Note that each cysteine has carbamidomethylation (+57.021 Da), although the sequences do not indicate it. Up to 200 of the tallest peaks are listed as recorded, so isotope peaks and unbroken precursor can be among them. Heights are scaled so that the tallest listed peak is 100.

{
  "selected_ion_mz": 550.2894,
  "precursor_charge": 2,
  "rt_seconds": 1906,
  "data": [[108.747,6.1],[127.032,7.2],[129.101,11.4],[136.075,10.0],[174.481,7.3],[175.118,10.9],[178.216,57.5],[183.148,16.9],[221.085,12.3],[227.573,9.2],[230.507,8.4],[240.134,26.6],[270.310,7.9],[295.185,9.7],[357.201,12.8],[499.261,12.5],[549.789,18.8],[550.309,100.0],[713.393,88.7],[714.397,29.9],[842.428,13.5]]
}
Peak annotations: y1+ (175.118); b3-H2O+ (240.134); y6++ (357.201); y6+ (713.393); y6+ isotope (714.397); y7+ (842.428)
Best match: GTVEPQLEAR
Reliability: good
Elemental formula: C46H78N14O17 | Theoretical neutral mass: 1098.5669 Da | Share of listed intensity explained: 38% | Bond coverage: 3 of 9 | Residues whose order the peaks leave open: G1-V3, P5-A9

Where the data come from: The sample under study is from Homo sapiens. Sample details: material: retinal pigment epithelium, organelle-enriched fraction; clinical group: early AMD (Minnesota Grading System stage 2). Digestion enzyme: trypsin. Instrument | Orbitrap Fusion Lumos.